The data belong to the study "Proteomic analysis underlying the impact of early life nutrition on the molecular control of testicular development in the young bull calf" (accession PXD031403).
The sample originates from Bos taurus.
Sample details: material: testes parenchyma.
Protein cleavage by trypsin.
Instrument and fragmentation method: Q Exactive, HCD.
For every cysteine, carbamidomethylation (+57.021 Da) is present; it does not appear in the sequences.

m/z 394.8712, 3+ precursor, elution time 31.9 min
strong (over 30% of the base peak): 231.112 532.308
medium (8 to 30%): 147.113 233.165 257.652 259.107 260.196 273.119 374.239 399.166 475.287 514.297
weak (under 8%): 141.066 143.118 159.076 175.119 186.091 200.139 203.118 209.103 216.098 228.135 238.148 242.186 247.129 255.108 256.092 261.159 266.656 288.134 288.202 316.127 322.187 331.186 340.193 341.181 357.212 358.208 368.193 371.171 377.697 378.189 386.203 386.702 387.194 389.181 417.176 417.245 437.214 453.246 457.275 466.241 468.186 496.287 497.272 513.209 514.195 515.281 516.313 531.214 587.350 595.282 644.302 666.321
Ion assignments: 175.119 y1+; 322.187 y2+; 437.214 y3+
First choice: VHGPQQVDFR [45%]
Further peaks fit a co-eluting peptide: HAVTGEAVELR, charge 3, m/z 394.55; its peaks: 209.103 b2+; 288.202 y2+; 417.245 y3+; 466.241 b5+; 516.313 y4+; 587.350 y5+; 595.282 b6+; 666.321 b7+